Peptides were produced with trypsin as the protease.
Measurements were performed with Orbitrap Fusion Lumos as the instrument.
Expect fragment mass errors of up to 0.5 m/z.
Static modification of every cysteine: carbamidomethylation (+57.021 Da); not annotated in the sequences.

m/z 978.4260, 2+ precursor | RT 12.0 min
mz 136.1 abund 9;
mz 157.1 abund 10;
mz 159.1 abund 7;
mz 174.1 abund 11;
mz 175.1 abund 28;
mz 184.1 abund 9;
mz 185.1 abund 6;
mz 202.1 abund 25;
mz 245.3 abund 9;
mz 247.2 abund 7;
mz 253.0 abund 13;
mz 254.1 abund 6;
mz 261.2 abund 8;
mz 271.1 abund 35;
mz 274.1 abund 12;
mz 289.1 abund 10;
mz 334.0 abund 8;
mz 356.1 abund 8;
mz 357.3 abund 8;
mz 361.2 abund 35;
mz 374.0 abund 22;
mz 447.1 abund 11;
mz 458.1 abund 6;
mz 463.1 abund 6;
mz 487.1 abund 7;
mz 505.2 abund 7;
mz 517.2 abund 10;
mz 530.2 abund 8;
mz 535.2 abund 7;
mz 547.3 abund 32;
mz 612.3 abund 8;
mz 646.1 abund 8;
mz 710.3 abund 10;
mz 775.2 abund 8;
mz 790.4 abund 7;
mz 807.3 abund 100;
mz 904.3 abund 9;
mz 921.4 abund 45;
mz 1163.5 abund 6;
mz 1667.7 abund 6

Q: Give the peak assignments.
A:
mz,ion
175.1,y1
274.1,y2
361.2,y3
547.3,y4
710.3,y5
807.3,y6
921.4,y7
1163.5,y9
1667.7,y13
202.1,b2
289.1,b3
535.2,b5
157.1,y1-H2O
530.2,y4-NH3
790.4,y6-NH3
904.3,y7-NH3
184.1,b2-H2O
271.1,b3-H2O
517.2,b5-H2O
646.1,b6-H2O
775.2,b7-H2O
174.1,a2
261.2,a3
136.1,imm(Y)
159.1,imm(W)

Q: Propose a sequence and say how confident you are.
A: NSSMDEEIENPYWSVR (confidence 99%)